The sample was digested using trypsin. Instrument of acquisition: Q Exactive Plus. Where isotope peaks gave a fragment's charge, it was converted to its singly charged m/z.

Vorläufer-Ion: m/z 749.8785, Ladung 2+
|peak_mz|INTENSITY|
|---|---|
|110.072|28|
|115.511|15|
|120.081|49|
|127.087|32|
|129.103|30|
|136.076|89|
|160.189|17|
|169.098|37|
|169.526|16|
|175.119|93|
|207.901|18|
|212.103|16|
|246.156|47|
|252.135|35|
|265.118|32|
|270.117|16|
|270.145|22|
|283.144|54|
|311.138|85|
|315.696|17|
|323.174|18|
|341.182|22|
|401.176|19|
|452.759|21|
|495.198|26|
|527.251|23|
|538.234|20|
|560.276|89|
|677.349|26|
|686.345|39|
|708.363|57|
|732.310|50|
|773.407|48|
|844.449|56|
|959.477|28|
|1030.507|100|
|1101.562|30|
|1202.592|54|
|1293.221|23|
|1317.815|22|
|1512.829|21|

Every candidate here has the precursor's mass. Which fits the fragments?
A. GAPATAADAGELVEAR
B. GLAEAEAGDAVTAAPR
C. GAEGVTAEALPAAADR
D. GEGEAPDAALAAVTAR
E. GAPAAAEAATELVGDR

Option A.

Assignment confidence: 0.99
Peak assignments: 175.119: y1 +R, 246.156: y2 +A, 773.407: y7, 844.449: y8 +A, 959.477: y9 +D, 1030.507: y10 +A, 1101.562: y11 +A, 1202.592: y12 +T, 677.349: y14-17^2, 252.135: internal PAT-18, 270.145: internal PAT, 341.182: internal APAT